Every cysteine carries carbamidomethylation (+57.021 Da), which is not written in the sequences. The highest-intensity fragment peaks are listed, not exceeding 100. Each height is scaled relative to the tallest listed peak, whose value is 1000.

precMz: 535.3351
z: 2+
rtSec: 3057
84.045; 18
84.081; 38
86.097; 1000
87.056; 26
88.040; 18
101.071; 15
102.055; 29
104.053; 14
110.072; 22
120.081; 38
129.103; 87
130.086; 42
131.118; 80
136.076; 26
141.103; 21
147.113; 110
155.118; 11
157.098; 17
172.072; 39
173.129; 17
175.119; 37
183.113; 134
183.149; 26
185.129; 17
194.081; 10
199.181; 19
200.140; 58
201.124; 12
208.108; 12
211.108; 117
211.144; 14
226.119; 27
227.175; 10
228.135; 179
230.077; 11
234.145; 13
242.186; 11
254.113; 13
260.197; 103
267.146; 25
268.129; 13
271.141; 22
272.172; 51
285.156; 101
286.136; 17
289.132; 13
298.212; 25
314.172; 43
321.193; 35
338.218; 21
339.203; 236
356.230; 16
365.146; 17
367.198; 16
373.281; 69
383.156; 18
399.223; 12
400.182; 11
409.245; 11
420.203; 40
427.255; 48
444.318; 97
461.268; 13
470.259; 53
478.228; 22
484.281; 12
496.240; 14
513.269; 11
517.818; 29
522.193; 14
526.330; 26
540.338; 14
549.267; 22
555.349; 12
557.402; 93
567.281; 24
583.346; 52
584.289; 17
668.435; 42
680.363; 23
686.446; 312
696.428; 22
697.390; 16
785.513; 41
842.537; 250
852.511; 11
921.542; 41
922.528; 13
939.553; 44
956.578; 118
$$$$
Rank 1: LNGVEIALLK
Chance of being right: 99%
Modified residues: none; Molecular formula: C49H88N12O14; Theoretical neutral mass: 1068.6543 Da; Explained intensity: 71%; Cleavages seen: 9 of 9; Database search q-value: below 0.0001; From protein: 5'-methylthioadenosine/S-adenosylhomocysteine nucleosidase (mtnN, Q7N841); Location: 38-47; Neutral mass: 1068.656 Da; Order not fixed by the main ion series: none
Peak identities: y1 (147.11) | y2 (260.20) | y3 (373.28) | y4 (444.32) | y5 (557.40) | y6 (686.45) | y7 (785.51) | y8 (842.54) | y9 (956.58) | b2 (228.14) | b3 (285.16) | b5 (513.27) | b7 (697.39) | y1-H2O (129.10) | y1-NH3 (130.09) | y2-H2O (242.19) | y6-H2O (668.44) | y9-NH3 (939.55) | b2-NH3 (211.11) | b3-H2O (267.15) | b3-NH3 (268.13) | b4-NH3 (367.20) | b5-NH3 (496.24) | b7-NH3 (680.36) | a2 (200.14) | parent-H2O^2 (526.33) | GV internal (157.10) | NG internal (172.07) | IA internal (185.13) | LL-CO internal (199.18) | LL internal (227.18) | NGV internal (271.14) | GVE internal (286.14) | IAL internal (298.21) | EIA internal (314.17) | GVEI internal (399.22) | NGVE internal (400.18) | EIAL internal (427.26) | imm E-H2O (84.05) | imm K-NH3 (84.08) | imm L/I (86.10) | imm N (87.06) | imm E (102.06)

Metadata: The sample material stems from Photorhabdus laumondii. The protease here was trypsin. Instrument: Q Exactive.